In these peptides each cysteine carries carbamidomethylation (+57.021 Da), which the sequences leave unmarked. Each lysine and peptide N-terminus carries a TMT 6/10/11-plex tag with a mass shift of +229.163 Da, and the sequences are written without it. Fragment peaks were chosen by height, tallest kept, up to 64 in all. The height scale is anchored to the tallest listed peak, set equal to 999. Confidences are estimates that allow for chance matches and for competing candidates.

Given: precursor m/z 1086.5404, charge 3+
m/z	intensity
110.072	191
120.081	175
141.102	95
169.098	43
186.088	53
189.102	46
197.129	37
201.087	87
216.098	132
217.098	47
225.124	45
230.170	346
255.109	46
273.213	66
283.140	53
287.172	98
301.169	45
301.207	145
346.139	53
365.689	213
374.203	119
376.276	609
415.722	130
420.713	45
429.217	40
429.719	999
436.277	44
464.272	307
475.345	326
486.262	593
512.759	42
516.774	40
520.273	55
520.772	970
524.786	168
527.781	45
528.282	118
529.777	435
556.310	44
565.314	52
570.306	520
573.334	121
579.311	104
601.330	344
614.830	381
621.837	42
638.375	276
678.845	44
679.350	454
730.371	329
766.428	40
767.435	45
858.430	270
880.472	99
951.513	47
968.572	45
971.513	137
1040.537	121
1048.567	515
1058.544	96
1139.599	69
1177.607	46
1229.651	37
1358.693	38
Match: unknown
Neutral mass: 3256.599 Da

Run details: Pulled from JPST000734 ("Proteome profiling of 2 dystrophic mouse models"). Taxon: Mus musculus. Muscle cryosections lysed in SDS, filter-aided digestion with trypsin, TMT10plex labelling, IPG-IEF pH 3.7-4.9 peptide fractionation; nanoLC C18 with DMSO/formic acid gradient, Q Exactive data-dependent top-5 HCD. enzyme=trypsin. The fragmentation method was HCD, and the measurements were made on Q Exactive.